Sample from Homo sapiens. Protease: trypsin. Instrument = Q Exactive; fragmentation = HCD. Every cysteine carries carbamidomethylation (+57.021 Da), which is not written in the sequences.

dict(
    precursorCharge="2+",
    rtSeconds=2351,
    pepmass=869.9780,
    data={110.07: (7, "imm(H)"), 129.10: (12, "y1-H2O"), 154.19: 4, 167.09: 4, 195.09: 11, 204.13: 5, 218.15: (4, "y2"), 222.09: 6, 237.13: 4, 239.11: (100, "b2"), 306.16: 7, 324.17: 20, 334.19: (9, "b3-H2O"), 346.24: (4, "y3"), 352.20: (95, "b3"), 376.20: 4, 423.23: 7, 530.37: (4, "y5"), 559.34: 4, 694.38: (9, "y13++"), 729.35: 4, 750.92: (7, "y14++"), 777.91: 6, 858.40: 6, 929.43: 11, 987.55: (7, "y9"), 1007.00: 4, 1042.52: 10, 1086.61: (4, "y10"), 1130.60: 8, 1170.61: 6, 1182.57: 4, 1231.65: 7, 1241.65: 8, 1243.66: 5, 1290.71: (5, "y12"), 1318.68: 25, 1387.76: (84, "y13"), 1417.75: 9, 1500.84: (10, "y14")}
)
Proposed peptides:
1. THLPGFVEQAEALKAK	99%
Modified residues: none | Error: +0.0 ppm | Bonds covered: 8 of 15 | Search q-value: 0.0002 | Protein match: Peroxiredoxin-5, mitochondrial (PRDX5, P30044) | Position in protein: 103-118 | Species: Homo sapiens
Probable co-eluting peptide: VSHVSTGGGASLELLEGK (2+), giving y2 204.13, b3 324.17, b4 423.23, y5 559.34, y12 1130.60, b13 1182.57, y13 1231.65, y14 1318.68, y15 1417.75